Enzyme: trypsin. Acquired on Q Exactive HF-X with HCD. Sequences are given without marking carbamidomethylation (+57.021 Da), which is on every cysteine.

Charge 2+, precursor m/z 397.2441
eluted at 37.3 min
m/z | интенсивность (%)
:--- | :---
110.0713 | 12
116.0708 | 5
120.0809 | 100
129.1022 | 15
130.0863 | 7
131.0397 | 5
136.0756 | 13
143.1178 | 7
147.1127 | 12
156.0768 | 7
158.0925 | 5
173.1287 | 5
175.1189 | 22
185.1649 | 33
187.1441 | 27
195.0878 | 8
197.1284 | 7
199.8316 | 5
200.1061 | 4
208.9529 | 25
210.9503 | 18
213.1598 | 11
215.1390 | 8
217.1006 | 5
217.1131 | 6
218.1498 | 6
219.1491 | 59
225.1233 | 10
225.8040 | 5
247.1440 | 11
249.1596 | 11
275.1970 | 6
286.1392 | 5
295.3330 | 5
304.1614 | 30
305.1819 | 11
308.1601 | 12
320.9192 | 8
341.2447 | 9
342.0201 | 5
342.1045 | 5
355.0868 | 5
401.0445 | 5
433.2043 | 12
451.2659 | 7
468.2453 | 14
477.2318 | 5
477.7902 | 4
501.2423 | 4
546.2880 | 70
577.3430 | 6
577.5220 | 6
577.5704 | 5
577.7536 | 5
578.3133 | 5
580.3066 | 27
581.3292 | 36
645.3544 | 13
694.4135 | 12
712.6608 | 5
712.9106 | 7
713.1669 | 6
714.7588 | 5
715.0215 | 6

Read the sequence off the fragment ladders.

The precursor m/z of 397.2441 at charge 2+ translates to a neutral mass of 792.474 Da.

y series, C-terminal residue first, counted from water plus a proton (19.018):
y1 147.1127: +128.0949 = K
y2 218.1498: +71.0371 = A
y3 305.1819: +87.0321 = S
y4 468.2453: +163.0634 = Y
y5 581.3292: +113.0839 = L/I
y6 694.4135: +113.0843 = L/I
Subtract the last y ion from the whole peptide (MH+): 99.07 = V

The matching sequence is VLLYSAK, which has a calculated mass of 792.475 Da. Telling L from I takes more than these masses.

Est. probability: 99%
Ions assigned:
- 129.1022: y(1)-H2O
- 130.0863: y(1)-NH3
- 136.0756: immonium Y
- 147.1127: y(1)
- 185.1649: a(2)
- 213.1598: b(2)
- 218.1498: y(2)
- 305.1819: y(3)
- 468.2453: y(4)
- 581.3292: y(5)
- 694.4135: y(6)